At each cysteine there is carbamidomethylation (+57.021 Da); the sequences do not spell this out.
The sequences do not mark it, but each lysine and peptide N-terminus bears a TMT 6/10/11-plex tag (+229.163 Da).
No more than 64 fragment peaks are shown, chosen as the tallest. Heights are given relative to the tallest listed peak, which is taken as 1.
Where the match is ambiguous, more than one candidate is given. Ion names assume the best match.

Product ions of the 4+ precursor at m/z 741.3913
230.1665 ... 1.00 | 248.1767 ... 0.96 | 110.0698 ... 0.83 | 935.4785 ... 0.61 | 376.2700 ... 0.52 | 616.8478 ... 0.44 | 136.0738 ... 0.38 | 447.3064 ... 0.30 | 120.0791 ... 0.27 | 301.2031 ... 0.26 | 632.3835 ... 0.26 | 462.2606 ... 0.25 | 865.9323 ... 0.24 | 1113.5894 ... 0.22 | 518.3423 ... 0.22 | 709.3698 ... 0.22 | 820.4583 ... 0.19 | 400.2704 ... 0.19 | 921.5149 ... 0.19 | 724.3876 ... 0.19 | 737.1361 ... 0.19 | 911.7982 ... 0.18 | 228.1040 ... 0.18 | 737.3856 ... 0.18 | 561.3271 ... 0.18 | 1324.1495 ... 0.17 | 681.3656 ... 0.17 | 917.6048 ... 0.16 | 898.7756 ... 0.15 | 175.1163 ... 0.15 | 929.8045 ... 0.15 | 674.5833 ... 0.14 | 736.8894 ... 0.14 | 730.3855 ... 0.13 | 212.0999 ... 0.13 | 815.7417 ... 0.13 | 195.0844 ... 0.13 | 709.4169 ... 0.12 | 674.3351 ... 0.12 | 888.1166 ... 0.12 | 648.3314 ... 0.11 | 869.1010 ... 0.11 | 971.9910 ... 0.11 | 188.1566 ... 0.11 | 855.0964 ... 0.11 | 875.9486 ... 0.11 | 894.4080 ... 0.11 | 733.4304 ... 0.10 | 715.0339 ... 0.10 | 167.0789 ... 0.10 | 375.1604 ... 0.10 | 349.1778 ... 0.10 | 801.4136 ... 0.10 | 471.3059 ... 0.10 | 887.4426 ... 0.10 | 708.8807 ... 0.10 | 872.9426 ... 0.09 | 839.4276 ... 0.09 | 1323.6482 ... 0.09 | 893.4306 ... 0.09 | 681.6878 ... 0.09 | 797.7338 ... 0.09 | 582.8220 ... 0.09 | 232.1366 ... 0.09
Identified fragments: nothing assigned
Sequences that fit: no peptide assigned
Measured neutral mass: 2961.536 Da

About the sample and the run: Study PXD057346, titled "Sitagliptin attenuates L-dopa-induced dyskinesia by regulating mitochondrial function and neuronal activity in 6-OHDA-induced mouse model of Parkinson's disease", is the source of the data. Species sampled: Mus musculus. Digestion enzyme: trypsin. These are HCD spectra acquired on Orbitrap Exploris 240.